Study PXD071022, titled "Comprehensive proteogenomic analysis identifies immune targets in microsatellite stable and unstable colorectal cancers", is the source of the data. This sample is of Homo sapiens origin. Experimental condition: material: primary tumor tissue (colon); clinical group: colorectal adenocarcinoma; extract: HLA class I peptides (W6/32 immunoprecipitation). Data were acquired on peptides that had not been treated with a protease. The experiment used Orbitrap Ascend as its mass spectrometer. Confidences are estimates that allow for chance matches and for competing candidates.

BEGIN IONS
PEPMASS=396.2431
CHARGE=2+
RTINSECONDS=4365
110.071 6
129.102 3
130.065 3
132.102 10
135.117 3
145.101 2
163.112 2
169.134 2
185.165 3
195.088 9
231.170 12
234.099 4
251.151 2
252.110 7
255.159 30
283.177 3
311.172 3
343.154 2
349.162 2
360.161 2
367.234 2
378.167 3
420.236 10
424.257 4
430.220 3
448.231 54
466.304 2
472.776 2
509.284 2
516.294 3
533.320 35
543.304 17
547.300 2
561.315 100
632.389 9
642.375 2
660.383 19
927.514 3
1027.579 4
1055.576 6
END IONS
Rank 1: HGGPVLVI
Confidence: 99%
Calculated monoisotopic mass: 790.4701 Da; Share of listed intensity explained: 78%; Bonds covered: 6 of 7; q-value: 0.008; Precursor neutral mass: 790.472 Da; Order not fixed by the main ion series: H1-G2
Fragment annotation:
immonium H 110.07
y1 132.10
b2 195.09
y2 231.17
b3-H2O 234.10
b3 252.11
internal GGPV 311.17
b4 349.16
internal GPVL 367.23
a5 420.24
b5-H2O 430.22
b5 448.23
a6 533.32
b6-H2O 543.30
b6 561.32
a7 632.39
b7-H2O 642.38
b7 660.38